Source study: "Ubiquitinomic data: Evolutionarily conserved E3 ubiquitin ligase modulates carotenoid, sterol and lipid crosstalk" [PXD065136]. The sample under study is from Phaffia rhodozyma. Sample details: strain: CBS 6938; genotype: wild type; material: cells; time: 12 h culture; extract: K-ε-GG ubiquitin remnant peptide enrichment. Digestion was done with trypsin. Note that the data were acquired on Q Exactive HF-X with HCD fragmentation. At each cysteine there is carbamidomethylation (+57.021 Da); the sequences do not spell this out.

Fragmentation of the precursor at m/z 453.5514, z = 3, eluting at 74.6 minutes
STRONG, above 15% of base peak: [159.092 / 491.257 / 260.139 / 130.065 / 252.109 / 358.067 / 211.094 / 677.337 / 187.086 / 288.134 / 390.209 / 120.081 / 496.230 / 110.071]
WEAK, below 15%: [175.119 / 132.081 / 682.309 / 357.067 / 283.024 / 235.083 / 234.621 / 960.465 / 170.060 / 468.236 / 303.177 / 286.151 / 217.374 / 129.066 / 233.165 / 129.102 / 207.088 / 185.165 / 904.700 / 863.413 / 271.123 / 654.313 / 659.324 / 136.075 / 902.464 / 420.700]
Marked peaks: 175.119 y1 +R | 303.177 y2 +Q | 390.209 y3 +S | 491.257 y4 +T | 677.337 y5 +W | 863.413 y6 +W | 252.109 b2 +HN | 496.230 b4 +PF | 682.309 b5 +W | 286.151 y2-NH3 | 659.324 y5-H2O | 235.083 b2-NH3 | 468.236 a4 | 654.313 a5 | 260.139 int. WT-CO | 288.134 int. WT | 110.071 imm H | 120.081 imm F | 159.092 imm W
Sequence: HNPFWWTSQR
Confidence: firm
Modifications: none
Elemental formula: C64H83N19O15
Mass error: +0.6 ppm
Intensity explained: 65%
Source protein: Pre-mrna-processing-splicing factor (A0A0F7STH4)
Neutral mass: 1357.632 Da